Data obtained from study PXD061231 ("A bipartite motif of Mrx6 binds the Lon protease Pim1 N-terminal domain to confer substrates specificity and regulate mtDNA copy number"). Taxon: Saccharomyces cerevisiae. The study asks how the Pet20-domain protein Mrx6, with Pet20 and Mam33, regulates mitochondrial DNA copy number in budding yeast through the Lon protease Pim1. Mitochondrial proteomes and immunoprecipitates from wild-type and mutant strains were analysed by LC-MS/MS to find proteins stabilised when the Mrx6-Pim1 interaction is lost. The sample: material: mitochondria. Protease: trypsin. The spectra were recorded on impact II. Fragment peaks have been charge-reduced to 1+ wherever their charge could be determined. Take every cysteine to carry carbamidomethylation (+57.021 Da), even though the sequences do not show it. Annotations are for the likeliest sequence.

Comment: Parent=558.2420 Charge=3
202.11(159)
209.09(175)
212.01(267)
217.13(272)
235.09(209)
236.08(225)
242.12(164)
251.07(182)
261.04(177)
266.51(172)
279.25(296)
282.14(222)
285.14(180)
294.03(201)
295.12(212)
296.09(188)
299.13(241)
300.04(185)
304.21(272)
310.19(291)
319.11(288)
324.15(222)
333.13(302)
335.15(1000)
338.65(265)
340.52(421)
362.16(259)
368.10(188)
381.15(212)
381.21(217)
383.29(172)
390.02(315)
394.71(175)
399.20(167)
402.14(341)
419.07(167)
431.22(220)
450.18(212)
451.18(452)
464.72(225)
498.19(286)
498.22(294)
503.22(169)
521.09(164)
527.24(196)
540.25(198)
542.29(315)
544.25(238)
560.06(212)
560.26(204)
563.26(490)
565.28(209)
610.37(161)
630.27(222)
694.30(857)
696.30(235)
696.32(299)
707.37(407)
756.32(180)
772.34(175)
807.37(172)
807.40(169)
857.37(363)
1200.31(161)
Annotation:
335.15	y2
450.18	y3
563.26	y4
282.14	y4++
694.30	y5
857.37	y6
630.27	b6
338.65	y5-H2O++
Rank 1: DLNSEAWYMIDCR
Probability correct: 99%
Elemental formula: C71H105N19O24S2
Error: +1.2 ppm
Cleavages seen: 6 of 12
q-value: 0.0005
Protein's organism: Saccharomyces cerevisiae
Order taken from the database: D1-A6, C12-R13